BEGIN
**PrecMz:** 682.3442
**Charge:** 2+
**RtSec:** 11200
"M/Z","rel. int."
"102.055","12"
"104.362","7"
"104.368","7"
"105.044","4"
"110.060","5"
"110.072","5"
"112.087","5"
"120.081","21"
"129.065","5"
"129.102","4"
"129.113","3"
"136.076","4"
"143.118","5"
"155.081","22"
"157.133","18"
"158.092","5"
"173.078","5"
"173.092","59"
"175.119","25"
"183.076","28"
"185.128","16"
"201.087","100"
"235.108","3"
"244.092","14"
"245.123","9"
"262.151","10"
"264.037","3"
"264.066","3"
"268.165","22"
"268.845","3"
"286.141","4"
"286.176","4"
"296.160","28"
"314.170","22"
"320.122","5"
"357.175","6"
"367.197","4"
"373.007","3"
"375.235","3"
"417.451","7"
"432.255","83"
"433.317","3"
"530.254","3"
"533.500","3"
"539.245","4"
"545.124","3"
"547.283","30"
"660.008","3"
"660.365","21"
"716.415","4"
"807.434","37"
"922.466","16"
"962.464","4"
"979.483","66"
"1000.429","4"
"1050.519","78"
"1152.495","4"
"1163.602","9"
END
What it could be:
1. EAIAGDFLDGLSR, 0.99
Mods: none | Calculated monoisotopic mass: 1362.6779 Da | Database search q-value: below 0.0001 | Protein: Enoyl-[acyl-carrier-protein] reductase [NADH] (fabI, A0ABR4RI26) | Protein positions: 98-110 | Taxon: Bordetella bronchiseptica | Residues the ladder does not order: E1-A2
Peaks accounted for: 102.055 a1+; 112.087 R-NH3 immonium; 120.081 F immonium; 129.065 internal-AG; 129.113 R immonium; 157.133 internal-AI-CO; 158.092 y1-NH3+; 173.092 a2+; 175.119 y1+; 183.076 b2-H2O+; 185.128 internal-AI; 201.087 b2+; 244.092 internal-AGD; 245.123 y2-NH3+; 262.151 y2+; 286.141 internal-LDG; 286.176 a3+; 296.160 b3-H2O+; 314.170 b3+; 320.122 internal-GDF; 357.175 internal-IAGD; 367.197 b4-H2O+; 375.235 y3+; 432.255 y4+; 530.254 y5-NH3+; 539.245 b6-H2O+; 547.283 y5+; 660.365 y6+; 807.434 y7+; 922.466 y8+; 962.464 y9-NH3+; 979.483 y9+; 1050.519 y10+; 1163.602 y11+

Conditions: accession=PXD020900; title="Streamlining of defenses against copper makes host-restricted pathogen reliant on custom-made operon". The sample was sourced from Bordetella bronchiseptica. Experimental condition: material: cells; medium: Stainer-Scholte medium. The peptides come from proteins digested with trypsin. The instrument was Q Exactive.